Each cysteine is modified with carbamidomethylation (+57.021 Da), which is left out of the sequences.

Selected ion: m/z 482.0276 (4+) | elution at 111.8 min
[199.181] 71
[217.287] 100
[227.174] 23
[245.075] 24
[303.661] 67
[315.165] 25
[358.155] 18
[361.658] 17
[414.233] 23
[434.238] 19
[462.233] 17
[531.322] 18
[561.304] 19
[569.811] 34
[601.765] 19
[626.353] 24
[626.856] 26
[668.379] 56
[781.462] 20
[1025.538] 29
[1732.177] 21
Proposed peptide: FSGGLVLLLDEIHRLDK
Chance of being right: 99%
Modified residues: none; Calculated mass: 1924.0782 Da; Explained intensity: 43%; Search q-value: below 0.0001; Measured neutral mass: 1924.081 Da; Residues whose order the peaks leave open: F1-L5, D10-E11, R14-K17
Interpreted peaks:
* 315.165 = internal-SGGL
* 434.238 = a5+
* 462.233 = b5+
* 531.322 = y4+
* 561.304 = b6+
* 569.811 = y9++
* 626.353 = y10++
* 626.856 = y10++ 13C
* 668.379 = y5+
* 781.462 = y6+
* 1025.538 = y8+

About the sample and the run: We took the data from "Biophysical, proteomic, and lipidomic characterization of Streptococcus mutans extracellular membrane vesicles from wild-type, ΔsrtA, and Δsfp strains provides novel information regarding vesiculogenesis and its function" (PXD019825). Organism of origin: Streptococcus mutans serotype C. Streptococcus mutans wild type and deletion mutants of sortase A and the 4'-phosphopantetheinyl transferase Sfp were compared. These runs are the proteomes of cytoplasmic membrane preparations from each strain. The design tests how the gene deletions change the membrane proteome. Peptides were generated by digestion with trypsin. Which instrument? Q Exactive HF.